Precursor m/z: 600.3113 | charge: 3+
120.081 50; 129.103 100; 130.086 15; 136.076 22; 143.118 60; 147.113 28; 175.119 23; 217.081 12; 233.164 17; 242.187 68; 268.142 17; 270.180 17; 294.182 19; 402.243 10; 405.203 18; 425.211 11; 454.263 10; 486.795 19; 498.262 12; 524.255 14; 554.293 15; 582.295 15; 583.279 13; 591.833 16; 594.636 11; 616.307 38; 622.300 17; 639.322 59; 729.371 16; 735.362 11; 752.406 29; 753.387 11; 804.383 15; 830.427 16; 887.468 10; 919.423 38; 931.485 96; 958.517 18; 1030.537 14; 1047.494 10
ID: [Carbamidomethyl]-QRPAEIKDYSPYFK [35%] or QRPAE[Carbamidomethyl]IKDYSPYFK [30%]
Precursor neutral mass: 1797.912 Da
Ion assignments, assuming the first: 120.081 is immonium F, 129.103 is y1-H2O, 130.086 is y1-NH3, 136.076 is immonium Y, 147.113 is y1, 294.182 is y2, 498.262 is b8(2+), 524.255 is y8(2+), 554.293 is y4, 594.636 is precursor-NH3(3+), 622.300 is b5-NH3, 639.322 is b5, 729.371 is y12(2+), 752.406 is b6, 753.387 is b12(2+), 804.383 is y6, 919.423 is y7, 1047.494 is y8

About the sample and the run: The sample derives from Homo sapiens. The proteins were cleaved with trypsin. Instrument: Q Exactive; fragmentation: HCD.